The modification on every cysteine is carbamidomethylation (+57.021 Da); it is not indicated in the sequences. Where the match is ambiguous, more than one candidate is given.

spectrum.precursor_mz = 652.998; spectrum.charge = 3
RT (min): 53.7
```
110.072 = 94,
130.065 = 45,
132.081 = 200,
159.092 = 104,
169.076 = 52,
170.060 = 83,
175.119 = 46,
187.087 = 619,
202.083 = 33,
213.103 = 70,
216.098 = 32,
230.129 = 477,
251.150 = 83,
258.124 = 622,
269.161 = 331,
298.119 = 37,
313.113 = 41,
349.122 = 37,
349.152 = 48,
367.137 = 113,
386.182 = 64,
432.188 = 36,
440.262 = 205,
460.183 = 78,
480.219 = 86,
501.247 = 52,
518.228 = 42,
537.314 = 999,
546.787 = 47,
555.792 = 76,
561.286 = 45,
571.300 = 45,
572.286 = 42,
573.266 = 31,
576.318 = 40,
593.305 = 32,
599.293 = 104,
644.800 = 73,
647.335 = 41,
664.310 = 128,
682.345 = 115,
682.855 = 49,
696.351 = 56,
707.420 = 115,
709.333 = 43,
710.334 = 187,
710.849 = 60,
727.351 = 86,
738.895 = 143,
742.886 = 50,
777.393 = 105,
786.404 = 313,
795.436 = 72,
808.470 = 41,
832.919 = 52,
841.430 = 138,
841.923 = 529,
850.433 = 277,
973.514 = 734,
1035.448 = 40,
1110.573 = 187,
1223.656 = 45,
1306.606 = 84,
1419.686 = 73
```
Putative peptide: AWQSNFLHPVIYYYR
Assignment confidence: 0.98
Modifications: none
Chemical formula: C96H129N23O22
Monoisotopic mass: 1955.9683 Da
Explained intensity: 47%
Taxon: Homo sapiens
Observed mass: 1955.972 Da
Annotation: 110.072 is imm(H), 159.092 is imm(W), 175.119 is y1+, 202.083 is SN internal, 216.098 is QS internal, 230.129 is a2+, 251.150 is LH internal, 258.124 is b2+, 349.152 is SNF internal, 386.182 is b3+, 501.247 is y3+, 555.792 is y8++, 647.335 is b11++, 664.310 is y4+, 742.886 is y11++, 777.393 is y5+, 786.404 is y12++, 841.430 is y13-H2O++, 841.923 is y13-NH3++, 850.433 is y13++, 973.514 is y7+, 1110.573 is y8+, 1223.656 is y9+

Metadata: organism=Homo sapiens. Method used for fragmentation: HCD.